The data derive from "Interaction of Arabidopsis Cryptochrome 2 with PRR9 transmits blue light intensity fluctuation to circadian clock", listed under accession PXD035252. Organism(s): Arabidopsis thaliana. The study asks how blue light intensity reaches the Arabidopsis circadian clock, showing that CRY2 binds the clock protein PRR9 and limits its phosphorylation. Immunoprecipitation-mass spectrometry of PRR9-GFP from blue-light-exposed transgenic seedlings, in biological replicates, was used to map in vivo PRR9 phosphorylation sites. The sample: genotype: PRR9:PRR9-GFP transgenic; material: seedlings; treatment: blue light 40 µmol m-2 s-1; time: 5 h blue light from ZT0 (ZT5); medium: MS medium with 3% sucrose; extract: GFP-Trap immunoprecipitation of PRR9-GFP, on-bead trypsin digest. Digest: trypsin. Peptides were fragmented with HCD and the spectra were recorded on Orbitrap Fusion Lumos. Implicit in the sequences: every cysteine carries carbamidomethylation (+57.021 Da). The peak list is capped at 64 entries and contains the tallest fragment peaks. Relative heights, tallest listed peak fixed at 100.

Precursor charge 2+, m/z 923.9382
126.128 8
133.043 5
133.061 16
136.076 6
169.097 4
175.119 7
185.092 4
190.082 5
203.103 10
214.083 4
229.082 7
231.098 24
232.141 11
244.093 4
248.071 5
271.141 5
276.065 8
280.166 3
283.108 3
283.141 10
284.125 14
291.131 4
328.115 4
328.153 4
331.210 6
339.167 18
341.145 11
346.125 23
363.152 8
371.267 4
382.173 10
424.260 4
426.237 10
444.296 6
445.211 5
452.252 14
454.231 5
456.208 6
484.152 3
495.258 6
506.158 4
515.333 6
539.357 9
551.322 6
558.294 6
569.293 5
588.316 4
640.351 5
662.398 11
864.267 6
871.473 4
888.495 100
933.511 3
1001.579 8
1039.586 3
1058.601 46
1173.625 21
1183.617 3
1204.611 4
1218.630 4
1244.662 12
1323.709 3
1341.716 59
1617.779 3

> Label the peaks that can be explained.
888.495 -> y8, 1341.716 -> y13, 1058.601 -> y10, 231.098 -> b2, 346.125 -> b3, 1173.625 -> y11, 284.125 -> int(PAD), 1244.662 -> y12, 232.141 -> y2, 662.398 -> y6, 341.145 -> int(PADG), 203.103 -> a2, 276.065 -> int(DC), 1001.579 -> y9, 175.119 -> y1, 515.333 -> y5, 444.296 -> y4, 558.294 -> int(PEFAL), 331.210 -> y3, 133.043 -> Imm-C(cam), 248.071 -> int(DC-CO), 445.211 -> int(PEFA), 454.231 -> int(PADGL), 244.093 -> int(ADG), 169.097 -> int(PA), 871.473 -> y8-NH3, 328.115 -> b3-H2O, 506.158 -> b4, 1323.709 -> y13-H2O

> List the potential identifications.
TEDCPADGLPEFALVGR 99%